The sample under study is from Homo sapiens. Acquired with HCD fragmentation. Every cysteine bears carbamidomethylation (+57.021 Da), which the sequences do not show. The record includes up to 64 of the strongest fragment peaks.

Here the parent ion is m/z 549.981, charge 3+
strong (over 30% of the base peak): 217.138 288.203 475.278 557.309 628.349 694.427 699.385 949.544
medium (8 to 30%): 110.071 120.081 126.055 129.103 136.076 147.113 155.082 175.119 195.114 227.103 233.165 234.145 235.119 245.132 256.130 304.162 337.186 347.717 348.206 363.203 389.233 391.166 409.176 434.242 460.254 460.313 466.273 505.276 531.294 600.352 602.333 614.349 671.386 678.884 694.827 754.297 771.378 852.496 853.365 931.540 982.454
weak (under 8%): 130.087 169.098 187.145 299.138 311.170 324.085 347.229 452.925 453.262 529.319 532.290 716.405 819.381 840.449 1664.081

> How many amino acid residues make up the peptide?
It has 17 residues.

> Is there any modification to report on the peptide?
Nope.

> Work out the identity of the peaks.
147.11 y(1) +K
234.15 y(2) +S
347.23 y(3) +L
460.31 y(4) +L
694.43 y(6) +PH
347.72 y(6)++
852.50 y(8) +GT
949.54 y(9) +P
475.28 y(9)++
678.88 y(14)++
452.93 y(14)+++
195.11 b(2) +PP
557.31 b(6)
628.35 b(7) +A
699.39 b(8) +A
129.10 y(1)-H2O
130.09 y(1)-NH3
389.23 y(7)-H2O++
931.54 y(9)-H2O
466.27 y(9)-H2O++
600.35 a(7)
671.39 a(8)
155.08 int. PG
169.10 int. PA
235.12 int. PH
256.13 int. PGT
311.17 int. PAAA
337.19 int. PPAA
348.21 int. PHL
363.20 int. PPPA
434.24 int. PPPAA
460.25 int. PPPPA
505.28 int. PPPAAA
531.29 int. PPPPAA
110.07 immonium H
453.26 y(14)+++ iso1

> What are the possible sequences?
PPPPPAAAPGTPHLLSK (0.99)